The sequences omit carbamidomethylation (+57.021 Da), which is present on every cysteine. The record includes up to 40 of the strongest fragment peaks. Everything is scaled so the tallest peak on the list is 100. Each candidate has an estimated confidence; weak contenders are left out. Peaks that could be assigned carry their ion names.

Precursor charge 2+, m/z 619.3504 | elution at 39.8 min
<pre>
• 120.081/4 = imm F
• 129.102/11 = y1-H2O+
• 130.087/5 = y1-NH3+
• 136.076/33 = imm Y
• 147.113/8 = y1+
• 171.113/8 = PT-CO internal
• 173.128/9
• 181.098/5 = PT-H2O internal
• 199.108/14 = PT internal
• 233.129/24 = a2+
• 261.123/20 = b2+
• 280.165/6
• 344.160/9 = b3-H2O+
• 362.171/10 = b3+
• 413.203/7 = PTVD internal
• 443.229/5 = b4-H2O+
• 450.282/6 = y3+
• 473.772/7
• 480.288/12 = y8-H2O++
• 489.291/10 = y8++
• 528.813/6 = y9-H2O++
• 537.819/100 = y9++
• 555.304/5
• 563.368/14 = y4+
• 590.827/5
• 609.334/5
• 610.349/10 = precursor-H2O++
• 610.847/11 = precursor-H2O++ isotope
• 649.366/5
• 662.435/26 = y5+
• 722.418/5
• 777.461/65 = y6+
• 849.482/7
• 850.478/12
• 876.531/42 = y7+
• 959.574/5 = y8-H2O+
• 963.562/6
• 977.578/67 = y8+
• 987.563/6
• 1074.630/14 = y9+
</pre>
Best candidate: YPTVDVLRFK
Estimated probability: 0.99
Runners-up: none
PTMs: none
Chemical formula: C59H92N14O15
Error: -0.3 ppm
Explained intensity: 88%
Bonds covered: 8 of 9

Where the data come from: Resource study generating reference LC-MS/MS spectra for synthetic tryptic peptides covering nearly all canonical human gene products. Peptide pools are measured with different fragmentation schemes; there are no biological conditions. Recorded for this sample: run type: standard. Fragmentation by HCD. Origin: chemical peptide synthesis.